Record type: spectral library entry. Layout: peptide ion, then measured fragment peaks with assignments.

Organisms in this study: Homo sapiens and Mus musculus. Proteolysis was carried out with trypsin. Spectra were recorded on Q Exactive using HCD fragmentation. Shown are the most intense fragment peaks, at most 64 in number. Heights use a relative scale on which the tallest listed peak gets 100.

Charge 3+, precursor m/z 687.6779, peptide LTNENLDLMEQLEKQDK
142.123 39
147.113 58 y1
152.107 21
157.061 34
169.134 21
173.129 29
175.119 44
185.165 27
187.144 70 a2
197.129 22 b2-H2O
201.124 42
207.113 34
209.104 20
213.160 19
215.139 100 b2
216.098 28
228.098 75
229.119 23
235.107 22
243.134 69
244.093 35
246.108 27
246.181 20
305.183 23
381.178 21
518.296 28 y4
533.296 23
614.796 28
631.328 23 y10^2
635.346 20
647.336 20 y5
679.833 42 y11-H2O^2
689.370 80
722.347 21
745.384 21 y12^2
748.332 37
760.424 27 y6
789.416 26
800.425 25
801.440 26
802.411 34 y13^2
817.443 22
835.461 76
858.420 21 y14-NH3^2
861.438 32
866.923 26 y14^2
888.471 19 y7
900.512 26
910.481 41
923.947 43 y15^2
946.495 19
964.501 81
966.487 27
974.471 25 y16^2
992.470 31
1017.521 36 y8
1064.550 22
1091.542 28
1098.620 47
1127.567 31
1132.564 27
1148.562 38 y9
1261.655 21 y10
1376.675 33 y11
Probability: 99%

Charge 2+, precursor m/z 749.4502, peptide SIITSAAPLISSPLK
110.072 13
120.081 86
129.102 35 y1-H2O
130.086 12 y1-NH3
133.043 19
136.076 47
141.102 22
147.113 24 y1
157.097 10
159.091 10
169.097 44
173.129 79 a2
175.119 23
187.144 14
197.129 14
199.180 14
200.139 12
201.123 100 b2
211.144 10
213.087 13
215.139 24
271.140 41
282.181 10 internal APL
283.141 15
294.075 23
314.208 17 b3
325.149 10
326.170 14
331.161 10 internal TSAA
356.230 10
357.252 17 y3
424.215 11
444.284 11 y4
458.310 12
531.320 19 y5
555.312 10 b6-H2O
608.344 10
660.347 10
661.350 11
720.368 9
724.344 14
726.342 12
771.375 10
779.371 11
854.536 81 y8
872.409 17
925.578 42 y9
933.482 9
943.448 28
996.608 34 y10
1004.506 10
1005.522 16
1037.576 18
1056.522 9
1083.645 47 y11
1101.562 11
1113.554 35
1149.561 15
1150.580 19
1184.690 64 y12
1213.569 10
1214.573 15
1297.776 18 y13
1298.753 10
Probability: 99%

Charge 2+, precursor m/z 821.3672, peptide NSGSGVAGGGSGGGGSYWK
126.055 45
129.102 27 y1-H2O
130.086 9 y1-NH3
138.055 55
144.066 5
147.113 13 y1
168.066 20
174.088 10 a2
175.120 9
184.072 5 b2-H2O
186.076 22
187.108 9
202.082 31 b2
204.087 86
259.104 5 b3
273.156 5
301.115 9
333.191 16 y2
346.137 9 b4
368.120 9
370.172 9
385.148 8 b5-H2O
386.132 10 b5-NH3
403.158 9 b5
467.188 9
474.229 15 a6
484.217 16 b6-H2O
485.201 13 b6-NH3
502.226 13 b6
528.246 8
556.239 10 b7-NH3
685.743 10
706.855 6
707.724 8
708.280 5
709.029 8
718.005 5
725.561 13
726.195 10
726.332 5
733.522 15
733.768 5
733.902 11
740.285 10
741.245 8
742.943 5
749.334 5
754.800 9
755.352 5
761.881 10
770.345 8
777.052 9
793.076 9
811.375 18 y8
823.082 20
823.413 22
880.954 5
917.982 12
955.429 18 y10
1012.451 18 y11
1069.470 89 y12
1140.508 100 y13
1239.579 8 y14
1296.594 17 y15
Probability: 99%

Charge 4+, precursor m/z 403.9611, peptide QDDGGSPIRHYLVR
120.081 93
129.066 12
129.103 81
130.087 29
136.076 40 immonium Y
141.102 17
145.061 5
147.113 36
155.082 12
169.097 11
169.134 9
171.139 25
175.119 48 y1
181.061 22
185.056 9
185.092 12
187.144 47
197.129 13
199.071 6
201.124 8
204.135 19
215.140 17
226.119 16
226.155 10
227.066 13 b2-NH3
240.135 20
244.166 51
274.188 15 y2
288.204 13
301.187 39
312.176 11
317.838 12
331.198 31
335.175 12
351.881 27 y8^3
380.894 8 y9^3
387.273 19 y3
418.907 12 y11^3
422.249 5 y6^2
425.262 12
432.220 11
444.281 13
446.206 11
448.257 27
455.153 10 b5-H2O
460.229 9
476.258 22
478.797 24 y7^2
492.186 11
518.808 10 y8-NH3^2
527.320 100 y8^2
535.261 10
550.335 13 y4
570.843 15 y9^2
571.337 10
599.347 15 y10^2
622.227 15
627.859 22 y11^2
636.371 11
639.249 25
735.315 11
739.423 10
752.337 11
854.437 16
Probability: 99%